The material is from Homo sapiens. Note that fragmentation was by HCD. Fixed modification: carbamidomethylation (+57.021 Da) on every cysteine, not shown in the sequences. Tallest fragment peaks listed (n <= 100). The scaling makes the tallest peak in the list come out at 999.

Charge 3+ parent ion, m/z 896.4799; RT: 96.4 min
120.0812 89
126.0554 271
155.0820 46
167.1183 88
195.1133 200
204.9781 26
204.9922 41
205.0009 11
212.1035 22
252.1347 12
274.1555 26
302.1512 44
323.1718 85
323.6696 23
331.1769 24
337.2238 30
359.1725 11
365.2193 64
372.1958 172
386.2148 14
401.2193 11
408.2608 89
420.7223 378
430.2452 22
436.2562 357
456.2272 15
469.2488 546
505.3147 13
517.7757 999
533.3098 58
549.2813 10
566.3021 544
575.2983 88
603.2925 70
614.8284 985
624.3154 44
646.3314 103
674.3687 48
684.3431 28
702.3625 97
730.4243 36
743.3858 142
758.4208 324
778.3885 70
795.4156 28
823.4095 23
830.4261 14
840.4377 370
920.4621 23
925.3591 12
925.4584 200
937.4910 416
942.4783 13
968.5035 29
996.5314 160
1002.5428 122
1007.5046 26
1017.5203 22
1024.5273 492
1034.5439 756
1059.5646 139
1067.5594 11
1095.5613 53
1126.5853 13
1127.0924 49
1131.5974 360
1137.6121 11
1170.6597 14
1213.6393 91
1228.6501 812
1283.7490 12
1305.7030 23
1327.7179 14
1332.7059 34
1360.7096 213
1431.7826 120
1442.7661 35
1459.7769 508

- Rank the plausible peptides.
  PGPLAPPQPFGPGFVPPPPPPPYGPGR 0.99

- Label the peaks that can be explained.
  120.0812 is immonium F, 155.0820 is b2, 167.1183 is int PP-CO, 195.1133 is int PP, 212.1035 is int GPG, 252.1347 is b3, 302.1512 is int PFG, 323.1718 is int PPQ, 323.6696 is y6(2+), 337.2238 is a4, 359.1725 is int FGPG, 365.2193 is b4, 372.1958 is y7(2+), 386.2148 is y4, 401.2193 is int PGFV, 408.2608 is a5, 420.7223 is y8(2+), 436.2562 is b5, 456.2272 is int PFGPG, 469.2488 is y9(2+), 505.3147 is a6, 517.7757 is y10(2+), 533.3098 is b6, 549.2813 is y5, 566.3021 is y11(2+), 603.2925 is int PFGPGF, 614.8284 is y12(2+), 624.3154 is int PPQPFG, 646.3314 is y6, 730.4243 is a8, 743.3858 is y7, 758.4208 is b8, 823.4095 is y8-NH3, 840.4377 is y8, 920.4621 is y9-NH3, 937.4910 is y9, 1002.5428 is b10, 1017.5203 is y10-NH3, 1034.5439 is y10, 1059.5646 is b11, 1126.5853 is y22(2+), 1131.5974 is y11, 1213.6393 is b13, 1228.6501 is y12, 1327.7179 is y13, 1332.7059 is a14, 1360.7096 is b14, 1431.7826 is a15, 1459.7769 is b15

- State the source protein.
  Submaxillary gland androgen-regulated protein 3B (SMR3B, P02814), residues 32 to 58.

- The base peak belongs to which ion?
  m/z 517.7757 is identified as y10(2+), representing the last 10 residues (PPPPPYGPGR), charge 2+.

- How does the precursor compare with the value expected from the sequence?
  Calculated m/z: 896.4759; error: +4.4 ppm.

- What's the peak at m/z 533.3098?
  Assignment for m/z 533.3098: b6, i.e. the first 6 residues (PGPLAP), charge 1+.